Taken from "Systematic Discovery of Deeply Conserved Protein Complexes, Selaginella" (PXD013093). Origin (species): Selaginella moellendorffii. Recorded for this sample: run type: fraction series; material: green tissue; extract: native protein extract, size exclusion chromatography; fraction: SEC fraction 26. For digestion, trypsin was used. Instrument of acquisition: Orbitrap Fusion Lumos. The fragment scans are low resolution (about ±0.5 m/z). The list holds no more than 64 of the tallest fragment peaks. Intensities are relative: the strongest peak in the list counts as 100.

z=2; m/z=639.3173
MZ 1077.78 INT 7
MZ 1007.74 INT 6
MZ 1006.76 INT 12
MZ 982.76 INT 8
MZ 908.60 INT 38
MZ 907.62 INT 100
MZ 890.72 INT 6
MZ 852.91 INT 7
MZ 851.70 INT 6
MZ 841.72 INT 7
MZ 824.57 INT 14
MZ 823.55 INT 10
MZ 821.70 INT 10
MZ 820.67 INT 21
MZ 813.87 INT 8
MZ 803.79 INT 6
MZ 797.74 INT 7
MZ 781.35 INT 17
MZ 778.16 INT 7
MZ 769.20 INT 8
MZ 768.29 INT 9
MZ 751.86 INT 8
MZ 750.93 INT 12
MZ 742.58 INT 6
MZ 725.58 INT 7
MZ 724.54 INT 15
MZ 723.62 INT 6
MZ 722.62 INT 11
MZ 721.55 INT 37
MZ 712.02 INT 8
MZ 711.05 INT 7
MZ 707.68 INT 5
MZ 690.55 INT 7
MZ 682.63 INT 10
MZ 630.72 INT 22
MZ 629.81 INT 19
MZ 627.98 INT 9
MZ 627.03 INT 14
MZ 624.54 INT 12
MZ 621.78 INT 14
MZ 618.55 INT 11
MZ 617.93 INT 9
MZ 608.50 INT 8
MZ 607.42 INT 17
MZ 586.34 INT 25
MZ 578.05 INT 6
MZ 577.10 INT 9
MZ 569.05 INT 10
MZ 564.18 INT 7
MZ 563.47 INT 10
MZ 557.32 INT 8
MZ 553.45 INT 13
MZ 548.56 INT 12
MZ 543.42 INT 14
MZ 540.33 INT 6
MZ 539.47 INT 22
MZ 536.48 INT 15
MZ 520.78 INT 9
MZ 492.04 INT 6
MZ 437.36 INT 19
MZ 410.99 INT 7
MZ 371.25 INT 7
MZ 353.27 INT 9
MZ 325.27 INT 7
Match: EAAVWNAVFDR 99%
Theoretical neutral mass: 1276.6200 Da | Backbone bonds with an ion: 7 of 10 | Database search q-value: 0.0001 | Measured neutral mass: 1276.620 Da | Order not shown by the fragments: E1-A2, F9-R11
Fragment annotation:
MZ 1077.78 INT 7 "y_9"
MZ 1007.74 INT 6 "y_8 M+1"
MZ 1006.76 INT 12 "y_8"
MZ 982.76 INT 8 "n/a"
MZ 908.60 INT 38 "y_7 M+1"
MZ 907.62 INT 100 "y_7"
MZ 890.72 INT 6 "n/a"
MZ 852.91 INT 7 "n/a"
MZ 851.70 INT 6 "n/a"
MZ 841.72 INT 7 "b_8"
MZ 824.57 INT 14 "b_8-NH3"
MZ 823.55 INT 10 "b_8-H2O"
MZ 821.70 INT 10 "n/a"
MZ 820.67 INT 21 "n/a"
MZ 813.87 INT 8 "n/a"
MZ 803.79 INT 6 "n/a"
MZ 797.74 INT 7 "n/a"
MZ 781.35 INT 17 "n/a"
MZ 778.16 INT 7 "n/a"
MZ 769.20 INT 8 "n/a"
MZ 768.29 INT 9 "n/a"
MZ 751.86 INT 8 "n/a"
MZ 750.93 INT 12 "n/a"
MZ 742.58 INT 6 "b_7"
MZ 725.58 INT 7 "n/a"
MZ 724.54 INT 15 "b_7-H2O"
MZ 723.62 INT 6 "n/a"
MZ 722.62 INT 11 "y_6 M+1"
MZ 721.55 INT 37 "y_6"
MZ 712.02 INT 8 "n/a"
MZ 711.05 INT 7 "n/a"
MZ 707.68 INT 5 "n/a"
MZ 690.55 INT 7 "n/a"
MZ 682.63 INT 10 "n/a"
MZ 630.72 INT 22 "prec-H2O 2+"
MZ 629.81 INT 19 "n/a"
MZ 627.98 INT 9 "n/a"
MZ 627.03 INT 14 "n/a"
MZ 624.54 INT 12 "n/a"
MZ 621.78 INT 14 "n/a"
MZ 618.55 INT 11 "n/a"
MZ 617.93 INT 9 "n/a"
MZ 608.50 INT 8 "y_5 M+1"
MZ 607.42 INT 17 "y_5"
MZ 586.34 INT 25 "n/a"
MZ 578.05 INT 6 "n/a"
MZ 577.10 INT 9 "n/a"
MZ 569.05 INT 10 "n/a"
MZ 564.18 INT 7 "n/a"
MZ 563.47 INT 10 "n/a"
MZ 557.32 INT 8 "b_5"
MZ 553.45 INT 13 "n/a"
MZ 548.56 INT 12 "n/a"
MZ 543.42 INT 14 "n/a"
MZ 540.33 INT 6 "n/a"
MZ 539.47 INT 22 "y_9 2+ or b_5-H2O"
MZ 536.48 INT 15 "y_4"
MZ 520.78 INT 9 "n/a"
MZ 492.04 INT 6 "n/a"
MZ 437.36 INT 19 "y_3"
MZ 410.99 INT 7 "n/a"
MZ 371.25 INT 7 "b_4"
MZ 353.27 INT 9 "b_4-H2O"
MZ 325.27 INT 7 "n/a"